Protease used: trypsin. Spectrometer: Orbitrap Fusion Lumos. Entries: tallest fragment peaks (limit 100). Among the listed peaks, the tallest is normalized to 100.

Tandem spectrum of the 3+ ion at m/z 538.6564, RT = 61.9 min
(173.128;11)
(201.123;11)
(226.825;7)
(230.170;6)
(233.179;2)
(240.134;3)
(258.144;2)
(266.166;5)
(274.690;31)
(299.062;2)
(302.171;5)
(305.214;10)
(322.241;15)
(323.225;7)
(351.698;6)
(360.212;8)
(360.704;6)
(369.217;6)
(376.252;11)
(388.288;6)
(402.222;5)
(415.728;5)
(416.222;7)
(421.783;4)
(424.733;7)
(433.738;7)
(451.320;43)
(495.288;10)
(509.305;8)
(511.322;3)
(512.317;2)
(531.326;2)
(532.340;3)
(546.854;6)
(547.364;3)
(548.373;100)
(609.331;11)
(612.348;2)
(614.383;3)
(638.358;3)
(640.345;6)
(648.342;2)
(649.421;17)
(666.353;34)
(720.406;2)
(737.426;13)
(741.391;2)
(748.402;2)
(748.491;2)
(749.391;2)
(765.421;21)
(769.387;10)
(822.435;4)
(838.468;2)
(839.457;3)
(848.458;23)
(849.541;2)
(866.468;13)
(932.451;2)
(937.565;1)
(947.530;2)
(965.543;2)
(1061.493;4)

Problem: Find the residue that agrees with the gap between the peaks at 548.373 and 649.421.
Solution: gap=101.048; residue=threonine (T); residue mass=101.048

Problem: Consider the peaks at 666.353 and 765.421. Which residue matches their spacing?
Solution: The spacing of 99.068 matches valine (V), whose residue mass is 99.068.

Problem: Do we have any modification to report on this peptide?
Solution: Yes. Reportable: a TMTpro tag on the N-terminus, oxidation to kynurenine on W1 and a TMTpro tag on K9.

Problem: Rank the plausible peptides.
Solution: (+304.21)-W(+3.99)NGVTVTPK(+304.21) (confidence 0.90)

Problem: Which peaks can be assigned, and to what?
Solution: 451.320: y1, 548.373: y2, 274.690: y2(2+), 649.421: y3, 748.491: y4, 849.541: y5, 495.288: b1, 609.331: b2, 666.353: b3, 765.421: b4, 866.468: b5, 965.543: b6, 648.342: b3-H2O, 748.402: b4-NH3, 848.458: b5-H2O, 947.530: b6-H2O, 638.358: a3, 737.426: a4, 173.128: internal VT-CO, 201.123: internal VT, 240.134: internal GVT-H2O, 258.144: internal GVT, 302.171: internal TVT, 305.214: intact tag

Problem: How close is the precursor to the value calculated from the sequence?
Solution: Calculated m/z: 538.6551; error: +2.5 ppm.

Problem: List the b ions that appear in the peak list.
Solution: b1, b2, b3, b4, b5 and b6.